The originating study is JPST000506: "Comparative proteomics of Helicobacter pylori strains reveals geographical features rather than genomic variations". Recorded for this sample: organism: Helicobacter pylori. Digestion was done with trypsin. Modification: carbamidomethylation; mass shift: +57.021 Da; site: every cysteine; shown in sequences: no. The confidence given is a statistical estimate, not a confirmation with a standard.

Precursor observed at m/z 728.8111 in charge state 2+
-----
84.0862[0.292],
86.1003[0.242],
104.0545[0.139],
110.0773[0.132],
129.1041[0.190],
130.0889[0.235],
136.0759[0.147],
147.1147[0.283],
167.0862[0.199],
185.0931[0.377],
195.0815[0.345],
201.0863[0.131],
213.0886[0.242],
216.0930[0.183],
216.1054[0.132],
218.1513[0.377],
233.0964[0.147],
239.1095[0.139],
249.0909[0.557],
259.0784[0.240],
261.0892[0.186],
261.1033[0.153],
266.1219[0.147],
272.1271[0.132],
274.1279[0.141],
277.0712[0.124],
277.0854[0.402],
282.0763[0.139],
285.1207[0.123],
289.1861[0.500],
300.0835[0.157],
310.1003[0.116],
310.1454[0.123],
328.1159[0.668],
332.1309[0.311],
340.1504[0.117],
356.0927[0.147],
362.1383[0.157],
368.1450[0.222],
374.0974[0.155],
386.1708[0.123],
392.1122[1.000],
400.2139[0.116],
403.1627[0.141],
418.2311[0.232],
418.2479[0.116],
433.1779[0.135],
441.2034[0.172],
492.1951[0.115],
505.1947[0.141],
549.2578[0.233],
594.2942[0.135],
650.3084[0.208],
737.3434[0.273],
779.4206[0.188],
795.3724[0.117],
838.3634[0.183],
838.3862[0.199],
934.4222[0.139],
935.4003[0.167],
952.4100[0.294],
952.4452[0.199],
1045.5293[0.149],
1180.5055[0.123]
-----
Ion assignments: [(392.1122, "b(3)"), (328.1159, "b(3)-64"), (249.0909, "a(2)"), (289.1861, "y(3)"), (277.0854, "b(2)"), (218.1513, "y(2)"), (147.1147, "y(1)"), (737.3434, "y(7)"), (213.0886, "b(2)-64"), (259.0784, "b(2)-18"), (418.2311, "y(4)"), (650.3084, "y(6)"), (838.3862, "y(8)"), (952.4452, "y(9)"), (935.4003, "y(9)-17"), (362.1383, "TME internal"), (374.0974, "b(3)-18"), (403.1627, "MEAA internal"), (505.1947, "b(4)"), (104.0545, "imm. M"), (934.4222, "y(9)-18"), (433.1779, "TMEA internal"), (400.2139, "y(4)-18")]
Likeliest peptide: M(ox)EDLNTSTMEAAK
Match confidence: 99%
Modifications: oxidation on M1
Chemical formula: C57H97N15O25S2
Theoretical neutral mass: 1455.6221 Da
Error: -9.9 ppm
Matched intensity: 48%
From protein: Large ribosomal subunit protein uL11 (rplK, P66052)
Protein's organism: Helicobacter pylori
Measured neutral mass: 1455.608 Da
Order not fixed by the main ion series: M1-E2, T8-M9